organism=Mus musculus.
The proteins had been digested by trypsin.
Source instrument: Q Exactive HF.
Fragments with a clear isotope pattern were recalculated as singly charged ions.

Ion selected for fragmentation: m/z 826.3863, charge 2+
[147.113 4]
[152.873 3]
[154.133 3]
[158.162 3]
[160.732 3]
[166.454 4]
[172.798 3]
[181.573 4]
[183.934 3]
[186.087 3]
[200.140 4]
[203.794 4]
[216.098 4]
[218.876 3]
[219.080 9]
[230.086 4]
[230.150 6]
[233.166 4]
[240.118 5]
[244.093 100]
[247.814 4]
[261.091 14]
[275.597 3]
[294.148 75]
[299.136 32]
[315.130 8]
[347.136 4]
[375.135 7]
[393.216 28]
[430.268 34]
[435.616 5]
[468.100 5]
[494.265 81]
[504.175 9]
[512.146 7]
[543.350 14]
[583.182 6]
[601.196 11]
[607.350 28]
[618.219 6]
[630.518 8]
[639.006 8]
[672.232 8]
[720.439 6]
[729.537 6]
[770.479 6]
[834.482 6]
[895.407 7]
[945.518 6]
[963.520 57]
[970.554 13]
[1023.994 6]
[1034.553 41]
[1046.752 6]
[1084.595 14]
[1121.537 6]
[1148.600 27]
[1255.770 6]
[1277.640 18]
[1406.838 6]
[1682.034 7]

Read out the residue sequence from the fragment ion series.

For the precursor at m/z 826.3863 in charge state 2+, the neutral mass is 1650.758 Da.

y ions: C-terminus first, starting mass water plus a proton (19.018):
y1 147.113: +128.095 = K
y2 294.148: +147.035 = M(+15.99)
y3 393.216: +99.068 = V
y4 494.265: +101.049 = T
y5 607.350: +113.085 = L/I
y6 720.439: +113.089 = L/I
y7 834.482: +114.043 = N
y8 963.520: +129.038 = E
y9 1034.553: +71.033 = A
y10 1148.600: +114.047 = N
y11 1277.640: +129.040 = E
MH+ - last y ion: 374.13 = a stretch of undetermined residues

Stepping through the b ions from the N-terminus, beginning from a proton (1.007):
b 244.093: +243.086 = a gap consistent with D + Q, or E + N, or G + W
b 375.135: +131.042 = M
b 504.175: +129.040 = E
b 618.219: +114.044 = N

Sequence with mass gaps: <gap 243.086>MENAENLLTVM(+15.99)K. L = Leu or Ile.

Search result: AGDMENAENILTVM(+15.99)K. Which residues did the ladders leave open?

- AGD: calculated 243.086, observed 243.086
Its calculated mass is 1650.759 Da, and the precursor gives 1650.758.

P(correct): 99%
Peaks accounted for: {"147.11": "y1", "294.15": "y2", "393.22": "y3", "494.27": "y4", "607.35": "y5", "720.44": "y6", "834.48": "y7", "963.52": "y8", "1034.55": "y9", "1148.60": "y10", "1277.64": "y11", "244.09": "b3", "375.14": "b4", "504.18": "b5", "618.22": "b6", "230.15": "y2-64", "430.27": "y4-64", "543.35": "y5-64", "770.48": "y7-64", "945.52": "y8-18", "970.55": "y9-64", "1084.60": "y10-64", "601.20": "b6-17", "672.23": "b7-17", "216.10": "a3", "347.14": "a4", "186.09": "int(NA)", "261.09": "int(ME)", "315.13": "int(ENA)"}